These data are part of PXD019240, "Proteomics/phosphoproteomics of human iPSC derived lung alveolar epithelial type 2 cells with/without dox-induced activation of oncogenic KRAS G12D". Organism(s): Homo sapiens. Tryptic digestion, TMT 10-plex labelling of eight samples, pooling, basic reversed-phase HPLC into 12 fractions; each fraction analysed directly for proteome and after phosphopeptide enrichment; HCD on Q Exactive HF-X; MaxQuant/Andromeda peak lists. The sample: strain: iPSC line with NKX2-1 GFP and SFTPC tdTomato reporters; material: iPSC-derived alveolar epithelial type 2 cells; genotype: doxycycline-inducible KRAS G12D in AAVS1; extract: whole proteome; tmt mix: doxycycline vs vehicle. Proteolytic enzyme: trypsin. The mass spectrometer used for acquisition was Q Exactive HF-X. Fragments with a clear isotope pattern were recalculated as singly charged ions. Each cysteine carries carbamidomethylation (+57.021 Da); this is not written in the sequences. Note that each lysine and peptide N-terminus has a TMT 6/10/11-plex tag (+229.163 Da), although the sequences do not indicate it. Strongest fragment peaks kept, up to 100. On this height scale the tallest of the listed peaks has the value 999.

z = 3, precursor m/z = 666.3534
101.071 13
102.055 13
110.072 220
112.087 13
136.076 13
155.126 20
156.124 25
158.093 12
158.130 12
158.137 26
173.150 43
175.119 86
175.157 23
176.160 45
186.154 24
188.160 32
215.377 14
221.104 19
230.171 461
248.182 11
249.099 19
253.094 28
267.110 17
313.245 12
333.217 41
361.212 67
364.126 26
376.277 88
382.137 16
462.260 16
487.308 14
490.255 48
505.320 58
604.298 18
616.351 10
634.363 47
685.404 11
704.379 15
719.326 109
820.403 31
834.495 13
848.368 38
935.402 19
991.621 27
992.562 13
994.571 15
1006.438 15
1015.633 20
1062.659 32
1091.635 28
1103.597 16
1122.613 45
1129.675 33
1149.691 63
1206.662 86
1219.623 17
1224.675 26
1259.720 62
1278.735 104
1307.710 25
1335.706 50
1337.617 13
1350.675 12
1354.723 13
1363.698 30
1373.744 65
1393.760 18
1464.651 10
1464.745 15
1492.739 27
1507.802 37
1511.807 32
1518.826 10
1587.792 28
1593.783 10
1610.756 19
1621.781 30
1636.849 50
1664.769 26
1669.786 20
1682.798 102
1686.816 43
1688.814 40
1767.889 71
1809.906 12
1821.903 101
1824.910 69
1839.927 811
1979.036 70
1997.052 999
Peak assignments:
y1 +K 376.28
y2 +E 505.32
y3 +E 634.36
y4 +K 991.62
y5 +A 1062.66
y6 +S 1149.69
y7 +E 1278.74
y8 +D 1393.76
y9 +N 1507.80
y10 +E 1636.85
b1 +M 361.21
b2 +E 490.26
b3 +N 604.30
b4 +D 719.33
b5 +E 848.37
b6 +S 935.40
b7 +A 1006.44
b8 +K 1363.70
b9 +E 1492.74
b10 +E 1621.78
y2-H2O 487.31
y3-H2O 616.35
a1 333.22
a2 462.26
a8 1335.71
a9 1464.75
a10 1593.78
precursor 1997.05
imm. E 102.06
cleaved tag 230.17
Suggested sequence: MENDESAKEEK (0.99)
PTMs: only the fixed ones | Elemental formula: C75[13C]12H144N17[15N]3O30S | Calculated mass: 1996.0392 Da | Precursor mass error: -0.4 ppm | Share of listed intensity explained: 48% | Backbone bonds with an ion: 10 of 10 | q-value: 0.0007 | Protein's organism: Homo sapiens | Neutral mass: 1996.038 Da | Order not shown by the fragments: none